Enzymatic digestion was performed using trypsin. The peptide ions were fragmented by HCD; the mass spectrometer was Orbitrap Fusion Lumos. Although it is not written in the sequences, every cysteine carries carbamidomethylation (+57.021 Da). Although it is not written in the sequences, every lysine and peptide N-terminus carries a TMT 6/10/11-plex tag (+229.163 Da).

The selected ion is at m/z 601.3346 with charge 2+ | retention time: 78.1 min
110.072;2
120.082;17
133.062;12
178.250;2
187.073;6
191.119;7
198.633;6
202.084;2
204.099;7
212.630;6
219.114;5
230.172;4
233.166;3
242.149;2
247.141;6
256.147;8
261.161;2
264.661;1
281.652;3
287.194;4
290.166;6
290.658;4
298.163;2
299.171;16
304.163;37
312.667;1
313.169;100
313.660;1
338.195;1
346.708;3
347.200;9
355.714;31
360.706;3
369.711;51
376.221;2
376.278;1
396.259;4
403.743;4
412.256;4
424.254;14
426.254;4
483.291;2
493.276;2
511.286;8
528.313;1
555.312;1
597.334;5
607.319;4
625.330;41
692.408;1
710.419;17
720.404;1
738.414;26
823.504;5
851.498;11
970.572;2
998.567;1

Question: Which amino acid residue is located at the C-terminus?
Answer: That is asparagine (N).

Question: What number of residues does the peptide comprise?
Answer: 9 residues in total.

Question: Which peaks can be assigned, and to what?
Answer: 110.072 (H immonium) | 120.082 (F immonium) | 133.062 (y1) | 187.073 (y2-17) | 191.119 (internal FA-28) | 202.084 (internal SN) | 204.099 (y2) | 219.114 (internal FA) | 230.172 (tag ion) | 233.166 (internal LF-28) | 261.161 (internal LF) | 287.194 (b1) | 304.163 (b4-18^2) | 313.169 (b4^2) | 360.706 (b5-18^2) | 369.711 (b5^2) | 396.259 (a2) | 424.254 (b2) | 426.254 (b6^2) | 483.291 (a3) | 493.276 (b3-18) | 511.286 (b3) | 597.334 (a4) | 607.319 (b4-18) | 625.330 (b4) | 710.419 (a5) | 720.404 (b5-18) | 738.414 (b5) | 823.504 (a6) | 851.498 (b6) | 970.572 (a7) | 998.567 (b7)

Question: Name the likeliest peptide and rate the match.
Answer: GHSNLLFAN (prob. 99%)

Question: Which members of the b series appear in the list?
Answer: b1, b2, b3, b4, b5, b6 and b7.

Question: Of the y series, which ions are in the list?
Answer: y1 and y2.

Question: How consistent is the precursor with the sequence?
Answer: The calculated m/z is 601.3300, so the error is +7.7 ppm.

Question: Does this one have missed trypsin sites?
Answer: The peptide contains none.